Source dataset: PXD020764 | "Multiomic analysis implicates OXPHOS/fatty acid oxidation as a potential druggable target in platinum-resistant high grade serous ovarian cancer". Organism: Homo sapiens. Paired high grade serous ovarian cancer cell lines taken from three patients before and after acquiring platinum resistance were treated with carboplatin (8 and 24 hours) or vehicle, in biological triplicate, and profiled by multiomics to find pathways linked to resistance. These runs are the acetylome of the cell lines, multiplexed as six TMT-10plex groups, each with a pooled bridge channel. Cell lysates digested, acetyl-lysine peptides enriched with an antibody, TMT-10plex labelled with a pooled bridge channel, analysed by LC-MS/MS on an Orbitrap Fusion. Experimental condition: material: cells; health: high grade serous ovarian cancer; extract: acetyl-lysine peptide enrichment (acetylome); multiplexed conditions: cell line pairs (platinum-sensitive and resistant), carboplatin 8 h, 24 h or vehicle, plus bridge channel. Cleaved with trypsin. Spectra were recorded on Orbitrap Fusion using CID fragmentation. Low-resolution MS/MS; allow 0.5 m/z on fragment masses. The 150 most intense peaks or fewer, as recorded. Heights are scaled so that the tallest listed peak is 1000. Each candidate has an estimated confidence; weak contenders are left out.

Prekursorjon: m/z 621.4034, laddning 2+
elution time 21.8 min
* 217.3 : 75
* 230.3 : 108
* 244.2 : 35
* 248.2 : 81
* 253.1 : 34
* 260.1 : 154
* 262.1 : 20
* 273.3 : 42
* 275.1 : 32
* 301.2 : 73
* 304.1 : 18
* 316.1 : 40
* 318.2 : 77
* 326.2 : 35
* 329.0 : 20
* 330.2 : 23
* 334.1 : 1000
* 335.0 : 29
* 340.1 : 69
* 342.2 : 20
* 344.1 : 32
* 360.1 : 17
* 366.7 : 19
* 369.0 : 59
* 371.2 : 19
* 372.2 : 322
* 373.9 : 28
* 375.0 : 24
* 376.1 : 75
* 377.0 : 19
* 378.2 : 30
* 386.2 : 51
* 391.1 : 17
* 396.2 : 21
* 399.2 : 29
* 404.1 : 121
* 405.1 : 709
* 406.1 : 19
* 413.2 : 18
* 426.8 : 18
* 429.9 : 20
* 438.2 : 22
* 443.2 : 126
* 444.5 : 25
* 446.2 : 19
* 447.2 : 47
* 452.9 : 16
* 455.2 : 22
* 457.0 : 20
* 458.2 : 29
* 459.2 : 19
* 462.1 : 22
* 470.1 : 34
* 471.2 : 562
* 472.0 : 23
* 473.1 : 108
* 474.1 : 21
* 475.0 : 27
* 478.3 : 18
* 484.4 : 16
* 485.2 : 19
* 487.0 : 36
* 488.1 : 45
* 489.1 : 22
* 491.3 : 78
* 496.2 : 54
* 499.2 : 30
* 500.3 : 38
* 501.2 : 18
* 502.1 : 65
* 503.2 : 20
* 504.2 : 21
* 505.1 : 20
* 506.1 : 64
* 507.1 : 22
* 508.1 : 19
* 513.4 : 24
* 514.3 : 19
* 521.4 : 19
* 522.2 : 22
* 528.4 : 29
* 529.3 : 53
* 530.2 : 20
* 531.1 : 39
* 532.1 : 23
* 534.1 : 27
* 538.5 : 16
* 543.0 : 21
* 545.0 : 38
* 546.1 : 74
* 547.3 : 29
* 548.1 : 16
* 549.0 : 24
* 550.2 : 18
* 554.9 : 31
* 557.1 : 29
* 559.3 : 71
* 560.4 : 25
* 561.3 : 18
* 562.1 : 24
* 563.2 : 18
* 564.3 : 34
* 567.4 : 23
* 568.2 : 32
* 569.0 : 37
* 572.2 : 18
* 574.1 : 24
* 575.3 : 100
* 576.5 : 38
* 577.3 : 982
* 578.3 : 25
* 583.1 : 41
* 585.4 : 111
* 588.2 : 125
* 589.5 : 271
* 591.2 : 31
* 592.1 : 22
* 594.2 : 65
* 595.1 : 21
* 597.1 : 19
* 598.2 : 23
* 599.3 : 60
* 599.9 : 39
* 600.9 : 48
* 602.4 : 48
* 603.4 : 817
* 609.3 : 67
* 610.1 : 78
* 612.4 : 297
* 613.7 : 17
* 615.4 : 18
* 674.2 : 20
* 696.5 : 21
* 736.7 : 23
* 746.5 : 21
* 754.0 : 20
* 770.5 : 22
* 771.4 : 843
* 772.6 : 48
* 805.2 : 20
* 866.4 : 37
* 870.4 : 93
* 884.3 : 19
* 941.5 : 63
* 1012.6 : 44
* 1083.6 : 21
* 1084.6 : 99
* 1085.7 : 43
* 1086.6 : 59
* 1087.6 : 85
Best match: (+229.16)-AAVPQK(+42.01)K(+229.16)
Estimated confidence: good
PTMs: a TMT 6/10/11-plex tag on the N-terminus, acetylation on K6 and a TMT 6/10/11-plex tag on K7; Molecular formula: C51[13C]8H102N12[15N]2O14; Theoretical neutral mass: 1240.7909 Da; Error: +1.1 ppm; Cleavages seen: 5 of 6; Observed mass: 1240.792 Da
Peak assignments:
376.1 y(1)
771.4 y(4)
870.4 y(5)
941.5 y(6)
372.2 b(2)
471.2 b(3)
568.2 b(4)
866.4 b(6)
529.3 y(2)-NH3
344.1 a(2)
443.2 a(3)
612.4 precursor-H2O++
377.0 y(1) iso1
472.0 b(3) iso1
530.2 y(2)-NH3 iso1
772.6 y(4) iso1